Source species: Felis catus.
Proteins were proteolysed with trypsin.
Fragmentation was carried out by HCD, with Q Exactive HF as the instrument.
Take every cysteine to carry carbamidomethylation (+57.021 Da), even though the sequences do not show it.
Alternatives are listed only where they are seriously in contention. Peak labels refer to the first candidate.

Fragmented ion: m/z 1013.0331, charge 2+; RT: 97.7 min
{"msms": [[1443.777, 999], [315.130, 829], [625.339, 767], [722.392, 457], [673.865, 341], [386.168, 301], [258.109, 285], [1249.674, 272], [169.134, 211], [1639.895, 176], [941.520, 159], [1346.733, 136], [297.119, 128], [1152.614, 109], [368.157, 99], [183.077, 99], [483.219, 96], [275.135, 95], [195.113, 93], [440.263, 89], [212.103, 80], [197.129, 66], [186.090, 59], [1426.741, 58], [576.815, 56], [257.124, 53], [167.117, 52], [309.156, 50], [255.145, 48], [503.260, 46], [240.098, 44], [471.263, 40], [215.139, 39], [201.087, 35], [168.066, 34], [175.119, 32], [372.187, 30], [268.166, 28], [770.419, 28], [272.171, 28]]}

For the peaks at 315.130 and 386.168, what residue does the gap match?
Between the peaks lies a gap of 71.038, matching alanine (A), for which the residue mass is 71.037.

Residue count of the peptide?
21 residues long.

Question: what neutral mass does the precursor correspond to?
2024.052 Da = 2 × (m/z − 1.00728).

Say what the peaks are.
175.12	y(1)
272.17	y(2)
440.26	y(4)
941.52	y(9)
1152.61	y(11)
576.82	y(11)(2+)
1249.67	y(12)
625.34	y(12)(2+)
1346.73	y(13)
673.87	y(13)(2+)
1443.78	y(14)
722.39	y(14)(2+)
1639.90	y(16)
201.09	b(2)
258.11	b(3)
315.13	b(4)
386.17	b(5)
483.22	b(6)
255.15	y(2)-NH3
1426.74	y(14)-NH3
183.08	b(2)-H2O
240.10	b(3)-H2O
297.12	b(4)-H2O
368.16	b(5)-H2O
167.12	internal-PP-CO
169.13	internal-PV-CO
195.11	internal-PP
197.13	internal-PV
212.10	internal-PN
257.12	internal-AGGA
268.17	internal-APV
309.16	internal-PPN
503.26	internal-PPPPN

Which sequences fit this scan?
(+42.01)-SAGGAPVPPPPNPAVSFPAPR - 99%

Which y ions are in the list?
y1, y2, y4, y9, y11, y12, y13, y14 and y16.

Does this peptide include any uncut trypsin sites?
The peptide contains none.

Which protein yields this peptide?
MARVEL domain-containing protein (MAL2, A0ABI7Y979), residues 2 to 22.

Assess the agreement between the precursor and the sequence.
We calculate m/z 1013.0313, so the error is +1.8 ppm.